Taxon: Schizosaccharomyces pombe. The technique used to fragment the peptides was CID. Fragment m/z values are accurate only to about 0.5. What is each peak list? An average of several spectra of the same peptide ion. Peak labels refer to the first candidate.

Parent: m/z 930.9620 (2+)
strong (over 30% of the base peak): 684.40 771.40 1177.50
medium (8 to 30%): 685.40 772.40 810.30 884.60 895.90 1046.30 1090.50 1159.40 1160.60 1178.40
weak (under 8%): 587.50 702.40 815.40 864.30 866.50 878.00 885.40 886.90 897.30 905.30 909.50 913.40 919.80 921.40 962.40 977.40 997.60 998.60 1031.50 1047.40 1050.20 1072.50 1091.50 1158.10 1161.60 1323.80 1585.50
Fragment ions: 684.40 = y6, 685.40 = y6 iso1, 771.40 = y7, 772.40 = y7 iso1, 864.30 = b6, 866.50 = y8-H2O, 884.60 = y8, 885.40 = y8 iso1, 977.40 = b7, 997.60 = y9, 998.60 = y9 iso1, 1072.50 = b8-H2O, 1090.50 = b8, 1091.50 = b8 iso1, 1159.40 = b9-H2O, 1160.60 = y10, 1161.60 = y10 iso1, 1177.50 = b9, 1178.40 = b9 iso1, 1323.80 = y11
Candidates, best first: {"FQDFYYILSPPSVER": "confident"}
PTMs: none
Calculated monoisotopic mass: 1859.9094 Da
Species: Schizosaccharomyces pombe